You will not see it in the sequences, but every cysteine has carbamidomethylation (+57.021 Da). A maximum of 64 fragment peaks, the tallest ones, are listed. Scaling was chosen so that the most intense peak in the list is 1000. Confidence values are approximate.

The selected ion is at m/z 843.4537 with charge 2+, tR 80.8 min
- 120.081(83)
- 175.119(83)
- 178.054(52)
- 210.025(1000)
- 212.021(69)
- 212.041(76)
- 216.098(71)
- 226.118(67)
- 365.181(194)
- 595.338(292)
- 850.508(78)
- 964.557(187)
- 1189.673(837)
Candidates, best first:
* (pyro)-QAVTNPQNTLYAVKR	0.90
Molecular formula: C74H120N22O23
Theoretical neutral mass: 1684.8897 Da
Precursor error: +1.9 ppm
Observed mass: 1684.893 Da
Residues whose order the peaks leave open: Q1-N5, P6-Q7, T9-K14
Ions assigned: 1189.673 is y10 | 595.338 is y10²⁺ | 365.181 is b4-H2O | 964.557 is y8 | 175.119 is y1 | 850.508 is y7 | 216.098 is int TN | 226.118 is int PQ

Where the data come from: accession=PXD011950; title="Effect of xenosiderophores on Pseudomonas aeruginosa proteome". The specimen is from Pseudomonas aeruginosa PAO1. Experimental condition: strain: PAO1; material: cell lysate; medium: iron-starvation medium. Proteolytic enzyme: trypsin. Acquired on Q Exactive.